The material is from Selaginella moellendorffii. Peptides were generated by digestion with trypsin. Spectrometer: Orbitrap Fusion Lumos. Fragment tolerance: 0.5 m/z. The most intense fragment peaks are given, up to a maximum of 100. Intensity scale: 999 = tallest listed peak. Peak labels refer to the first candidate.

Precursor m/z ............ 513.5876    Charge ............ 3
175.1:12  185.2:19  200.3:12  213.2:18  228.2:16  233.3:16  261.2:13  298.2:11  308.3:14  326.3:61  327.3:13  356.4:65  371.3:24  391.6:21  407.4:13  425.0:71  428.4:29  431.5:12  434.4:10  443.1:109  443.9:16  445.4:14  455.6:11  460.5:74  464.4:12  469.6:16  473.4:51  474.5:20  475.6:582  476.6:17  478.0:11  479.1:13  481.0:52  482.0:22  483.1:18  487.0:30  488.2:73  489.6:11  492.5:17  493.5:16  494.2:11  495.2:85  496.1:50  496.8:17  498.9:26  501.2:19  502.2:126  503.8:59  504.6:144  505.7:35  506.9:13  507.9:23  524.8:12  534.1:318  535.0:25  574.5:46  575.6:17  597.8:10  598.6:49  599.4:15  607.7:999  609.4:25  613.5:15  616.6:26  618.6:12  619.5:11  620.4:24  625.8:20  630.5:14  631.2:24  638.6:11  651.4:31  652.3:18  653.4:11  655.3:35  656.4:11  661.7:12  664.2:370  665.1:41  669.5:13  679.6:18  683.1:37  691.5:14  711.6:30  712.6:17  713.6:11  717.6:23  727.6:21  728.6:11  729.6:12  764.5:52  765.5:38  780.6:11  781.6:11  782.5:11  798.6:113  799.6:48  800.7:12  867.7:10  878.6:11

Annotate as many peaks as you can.
y5 574.5, y6 +H 711.6, y7(2+) +H 425.0, y8(2+) +A 460.5, y9(2+) +F 534.1, y10(2+) +F 607.7, y11(2+) +I 664.2, y11(3+) 443.1, y12(3+) +P 475.6, b3 +DPI 326.3, b4 +F 473.4, b5 +F 620.4, b12(2+) 683.1, b4 M+1 474.5, y5 M+1 575.6, y6 M+1 712.6

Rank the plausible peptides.
DPIFFAHHGNIDR (0.99)

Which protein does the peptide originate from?
Tyrosinase copper-binding domain-containing protein (SELMODRAFT_164684, D8QTP9), residues 361 to 373; the same sequence is also encoded elsewhere (other genes: 1).

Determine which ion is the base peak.
The ion at m/z 607.7 is y10(2+), corresponding to the last 10 residues (FFAHHGNIDR), charge 2+.

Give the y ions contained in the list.
y5, y6, y7, y8, y9, y10, y11 and y12.

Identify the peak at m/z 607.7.
The identity of the m/z 607.7 peak is y10(2+): the last 10 residues (FFAHHGNIDR), charge 2+.